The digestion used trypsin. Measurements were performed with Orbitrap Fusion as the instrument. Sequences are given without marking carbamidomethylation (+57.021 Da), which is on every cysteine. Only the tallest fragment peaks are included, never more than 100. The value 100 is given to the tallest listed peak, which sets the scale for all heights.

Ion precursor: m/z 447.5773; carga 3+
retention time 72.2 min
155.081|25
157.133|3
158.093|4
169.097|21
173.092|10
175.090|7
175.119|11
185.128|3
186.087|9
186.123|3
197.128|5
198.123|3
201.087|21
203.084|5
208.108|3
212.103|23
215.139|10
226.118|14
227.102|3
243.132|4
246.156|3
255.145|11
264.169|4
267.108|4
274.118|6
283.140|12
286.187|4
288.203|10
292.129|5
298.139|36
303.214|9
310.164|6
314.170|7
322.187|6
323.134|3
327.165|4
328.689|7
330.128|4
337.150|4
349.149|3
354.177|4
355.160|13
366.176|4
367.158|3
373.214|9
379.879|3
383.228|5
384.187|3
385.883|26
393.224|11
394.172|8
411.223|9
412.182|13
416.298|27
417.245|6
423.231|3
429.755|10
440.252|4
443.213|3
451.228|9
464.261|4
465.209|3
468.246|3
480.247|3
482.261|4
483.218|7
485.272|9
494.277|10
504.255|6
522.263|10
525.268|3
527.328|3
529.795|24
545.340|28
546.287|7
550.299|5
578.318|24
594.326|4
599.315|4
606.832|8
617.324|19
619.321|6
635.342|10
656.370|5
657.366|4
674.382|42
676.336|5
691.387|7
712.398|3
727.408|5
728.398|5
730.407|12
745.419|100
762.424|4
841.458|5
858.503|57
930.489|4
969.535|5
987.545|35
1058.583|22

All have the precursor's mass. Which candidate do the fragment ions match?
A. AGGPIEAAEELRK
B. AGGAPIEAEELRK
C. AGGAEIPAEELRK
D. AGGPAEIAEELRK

Chosen: D (AGGPAEIAEELRK).

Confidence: very strong
Peaks accounted for:
internal GP: 155.081
internal IA-CO: 157.133
a(3): 158.093
internal PA: 169.097
internal AE-CO: 173.092
internal IA: 185.128
b(3): 186.087
internal AE: 201.087
internal GGP: 212.103
internal EI-CO: 215.139
internal GPA: 226.118
internal EI: 243.132
a(4): 255.145
y(4)-H2O^2+: 264.169
b(4): 283.140
y(2)-NH3: 286.187
internal PAE: 298.139
y(2): 303.214
internal AEI: 314.170
y(5)-H2O^2+: 328.689
internal AEE: 330.128
b(5): 354.177
internal GPAE: 355.160
y(6)^2+: 373.214
y(10)^3+: 385.883
internal PAEI: 411.223
y(3): 416.298
y(7)^2+: 429.755
internal EIAE: 443.213
b(6)-H2O: 465.209
internal PAEIA: 482.261
b(6): 483.218
y(8)-H2O^2+: 485.272
y(8)^2+: 494.277
y(4)-H2O: 527.328
y(9)^2+: 529.795
y(4): 545.340
y(10)^2+: 578.318
y(11)^2+: 606.832
y(12)^2+: 635.342
y(5)-H2O: 656.370
y(5): 674.382
y(6)-H2O: 727.408
y(6)-NH3: 728.398
y(6): 745.419
y(7): 858.503
y(8)-H2O: 969.535
y(8): 987.545
y(9): 1058.583